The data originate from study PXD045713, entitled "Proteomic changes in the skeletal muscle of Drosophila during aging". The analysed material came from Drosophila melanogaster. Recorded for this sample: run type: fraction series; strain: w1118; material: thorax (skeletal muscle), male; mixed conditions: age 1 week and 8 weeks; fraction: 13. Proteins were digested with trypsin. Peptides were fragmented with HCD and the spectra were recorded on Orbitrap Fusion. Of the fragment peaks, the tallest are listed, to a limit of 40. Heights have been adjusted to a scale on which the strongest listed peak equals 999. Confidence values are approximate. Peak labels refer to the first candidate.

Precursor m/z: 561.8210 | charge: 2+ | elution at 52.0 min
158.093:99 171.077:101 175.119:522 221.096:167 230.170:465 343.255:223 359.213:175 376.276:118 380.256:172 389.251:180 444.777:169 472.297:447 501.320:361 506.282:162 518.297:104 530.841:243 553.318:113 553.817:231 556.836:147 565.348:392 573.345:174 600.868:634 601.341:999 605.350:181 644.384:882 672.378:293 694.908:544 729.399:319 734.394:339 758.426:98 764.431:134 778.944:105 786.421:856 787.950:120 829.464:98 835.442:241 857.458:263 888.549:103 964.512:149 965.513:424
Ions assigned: 175.119 y1 | 389.251 y3 | 518.297 y4 | 764.431 y6 | 359.213 b1 | 506.282 b2 | 605.350 b3 | 734.394 b4 | 835.442 b5 | 158.093 y1-17 | 230.170 cleaved tag
Top hit: [TMT6plex]-EFVETLR
Probability correct: 99%
Elemental formula: C48[13C]4H84N11[15N]O15; Calculated mass: 1121.6284 Da; Precursor error: -0.8 ppm; Matched intensity: 23%; Bond coverage: 6 of 6; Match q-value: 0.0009; Measured neutral mass: 1121.627 Da; Order not shown by the fragments: none